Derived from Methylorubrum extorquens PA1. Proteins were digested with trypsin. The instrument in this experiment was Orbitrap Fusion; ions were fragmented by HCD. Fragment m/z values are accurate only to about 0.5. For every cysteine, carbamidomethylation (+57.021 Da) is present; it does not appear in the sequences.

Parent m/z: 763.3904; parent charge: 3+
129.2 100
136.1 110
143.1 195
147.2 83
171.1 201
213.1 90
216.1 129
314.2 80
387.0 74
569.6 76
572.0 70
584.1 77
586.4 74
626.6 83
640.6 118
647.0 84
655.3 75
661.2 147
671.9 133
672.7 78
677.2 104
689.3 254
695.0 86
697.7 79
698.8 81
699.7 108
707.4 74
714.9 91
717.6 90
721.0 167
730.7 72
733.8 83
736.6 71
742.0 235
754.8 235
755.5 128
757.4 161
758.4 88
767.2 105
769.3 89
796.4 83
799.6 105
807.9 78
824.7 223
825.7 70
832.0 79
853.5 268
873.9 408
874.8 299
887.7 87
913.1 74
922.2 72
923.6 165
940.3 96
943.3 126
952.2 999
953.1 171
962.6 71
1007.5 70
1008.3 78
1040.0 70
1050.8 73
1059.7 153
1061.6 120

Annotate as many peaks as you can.
- 147.2: y1 +K
- 853.5: y7
- 1061.6: y9 +HA
- 661.2: y12++ +GSD
- 717.6: y13++ +L
- 824.7: y15++ +DV
- 873.9: y16++ +V
- 923.6: y17++ +V
- 952.2: y18++ +G
- 1059.7: y20++ +SQ
- 171.1: b2 +GL
- 714.9: b21+++
- 129.2: y1-H2O
- 143.1: a2
- 671.9: b20+++ or y19-H2O+++
- 767.2: y14++ or b16++

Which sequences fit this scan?
1. GLSQGVVDVLGSDHAPHTLEEK | 0.99

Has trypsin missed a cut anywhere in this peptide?
It has none.

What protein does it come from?
Dihydroorotase (KEC54_24080, A0AAX3WFD1), residues 293 to 314; the same sequence is also encoded elsewhere (other genes: 2).

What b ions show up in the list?
b2 and b21.

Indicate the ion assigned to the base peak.
That peak, m/z 952.2, is y18++: the last 18 residues (GVVDVLGSDHAPHTLEEK), charge 2+.